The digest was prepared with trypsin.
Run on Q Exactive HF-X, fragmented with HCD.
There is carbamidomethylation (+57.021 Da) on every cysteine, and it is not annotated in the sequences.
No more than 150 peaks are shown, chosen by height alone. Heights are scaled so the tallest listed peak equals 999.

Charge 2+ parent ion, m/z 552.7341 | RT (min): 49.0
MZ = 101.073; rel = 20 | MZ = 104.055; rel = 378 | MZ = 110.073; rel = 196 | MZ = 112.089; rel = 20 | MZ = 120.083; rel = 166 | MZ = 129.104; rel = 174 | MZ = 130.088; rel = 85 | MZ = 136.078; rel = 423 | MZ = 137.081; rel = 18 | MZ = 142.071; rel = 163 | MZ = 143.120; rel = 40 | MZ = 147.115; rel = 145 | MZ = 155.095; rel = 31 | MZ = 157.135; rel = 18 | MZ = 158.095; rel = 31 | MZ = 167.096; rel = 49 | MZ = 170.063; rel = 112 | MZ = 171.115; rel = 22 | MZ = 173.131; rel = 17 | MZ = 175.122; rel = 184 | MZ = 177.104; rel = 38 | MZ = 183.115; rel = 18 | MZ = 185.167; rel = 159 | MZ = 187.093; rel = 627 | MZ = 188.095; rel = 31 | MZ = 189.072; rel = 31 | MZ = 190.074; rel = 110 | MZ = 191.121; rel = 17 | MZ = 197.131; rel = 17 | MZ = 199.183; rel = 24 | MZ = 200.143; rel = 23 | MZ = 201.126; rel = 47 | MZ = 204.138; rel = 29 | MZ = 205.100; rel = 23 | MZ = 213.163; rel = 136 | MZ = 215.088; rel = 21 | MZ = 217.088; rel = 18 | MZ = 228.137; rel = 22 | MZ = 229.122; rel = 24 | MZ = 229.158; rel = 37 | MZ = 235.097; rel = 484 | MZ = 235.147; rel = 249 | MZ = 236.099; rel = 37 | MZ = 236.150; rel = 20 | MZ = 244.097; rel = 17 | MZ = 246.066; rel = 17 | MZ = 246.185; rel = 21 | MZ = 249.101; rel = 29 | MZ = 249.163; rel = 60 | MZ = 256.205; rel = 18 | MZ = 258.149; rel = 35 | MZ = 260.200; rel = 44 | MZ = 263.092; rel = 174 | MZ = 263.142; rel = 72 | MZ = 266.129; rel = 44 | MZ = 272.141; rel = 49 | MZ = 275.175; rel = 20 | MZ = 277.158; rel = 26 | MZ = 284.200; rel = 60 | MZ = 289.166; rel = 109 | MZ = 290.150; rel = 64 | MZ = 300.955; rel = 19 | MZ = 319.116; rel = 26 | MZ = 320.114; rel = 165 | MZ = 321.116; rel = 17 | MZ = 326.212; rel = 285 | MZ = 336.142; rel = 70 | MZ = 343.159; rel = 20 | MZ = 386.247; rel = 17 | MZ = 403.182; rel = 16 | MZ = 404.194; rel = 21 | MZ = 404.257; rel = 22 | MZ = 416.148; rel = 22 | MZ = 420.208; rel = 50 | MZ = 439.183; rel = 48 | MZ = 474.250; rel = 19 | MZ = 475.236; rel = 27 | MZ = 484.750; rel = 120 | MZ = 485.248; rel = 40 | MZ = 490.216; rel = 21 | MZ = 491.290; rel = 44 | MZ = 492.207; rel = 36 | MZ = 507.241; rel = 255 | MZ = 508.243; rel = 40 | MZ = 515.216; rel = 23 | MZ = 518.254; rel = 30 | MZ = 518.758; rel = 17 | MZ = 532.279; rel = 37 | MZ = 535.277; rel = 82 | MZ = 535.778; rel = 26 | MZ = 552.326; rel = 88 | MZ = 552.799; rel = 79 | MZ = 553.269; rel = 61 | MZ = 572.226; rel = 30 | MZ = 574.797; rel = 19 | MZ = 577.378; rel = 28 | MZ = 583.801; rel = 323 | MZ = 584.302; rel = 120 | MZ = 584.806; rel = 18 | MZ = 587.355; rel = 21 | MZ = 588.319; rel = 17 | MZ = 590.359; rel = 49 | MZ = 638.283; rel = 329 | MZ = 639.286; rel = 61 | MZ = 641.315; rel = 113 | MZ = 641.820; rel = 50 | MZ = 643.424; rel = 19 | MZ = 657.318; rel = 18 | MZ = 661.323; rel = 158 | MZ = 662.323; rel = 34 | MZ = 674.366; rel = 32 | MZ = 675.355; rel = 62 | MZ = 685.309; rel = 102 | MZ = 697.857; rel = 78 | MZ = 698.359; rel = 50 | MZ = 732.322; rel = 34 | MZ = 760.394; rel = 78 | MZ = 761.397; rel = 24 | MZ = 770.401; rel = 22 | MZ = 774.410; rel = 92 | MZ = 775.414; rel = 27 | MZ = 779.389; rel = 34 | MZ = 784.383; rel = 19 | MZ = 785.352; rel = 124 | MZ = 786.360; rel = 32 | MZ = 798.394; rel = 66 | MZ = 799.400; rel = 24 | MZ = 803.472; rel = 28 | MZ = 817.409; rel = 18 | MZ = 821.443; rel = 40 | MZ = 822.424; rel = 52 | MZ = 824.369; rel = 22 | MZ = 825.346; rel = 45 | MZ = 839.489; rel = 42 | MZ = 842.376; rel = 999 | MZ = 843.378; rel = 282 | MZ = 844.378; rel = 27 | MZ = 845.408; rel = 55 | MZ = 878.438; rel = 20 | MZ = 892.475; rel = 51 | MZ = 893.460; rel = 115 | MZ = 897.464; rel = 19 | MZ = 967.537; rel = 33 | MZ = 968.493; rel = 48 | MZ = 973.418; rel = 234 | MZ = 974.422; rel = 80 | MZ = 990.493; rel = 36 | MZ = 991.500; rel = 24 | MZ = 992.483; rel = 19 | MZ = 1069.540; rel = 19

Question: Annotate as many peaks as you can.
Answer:
842.376	y7+
235.097	a2+
104.055	imm(M)
638.283	y5+
843.378	y7+ 13C
507.241	y4+
973.418	y8+
175.122	y1+
263.092	b2+
120.083	imm(F)
320.114	b3+
785.352	y6+
289.166	y2+
974.422	y8+ 13C
336.142	internal MGF
639.286	y5+ 13C
420.208	y3+
272.141	y2-NH3+
825.346	y7-NH3+
508.243	y4+ 13C
236.099	a2+ 13C
786.360	y6+ 13C
158.095	y1-NH3+
844.378	y7+ 13C2
824.369	y7-H2O+
490.216	y4-NH3+
112.089	imm(R-NH3)
321.116	b3+ 13C
403.182	y3-NH3+

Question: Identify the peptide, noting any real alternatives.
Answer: MMGFMSMNR
Assignment confidence: 99%
Apparently also in the isolation window: HQFDFGLIK [z=2] - y1+ 147.115, y2+ 260.200, b2+ 266.129, y5+ 577.378, b6+ 732.322, b7+ 845.408, y8+ 967.537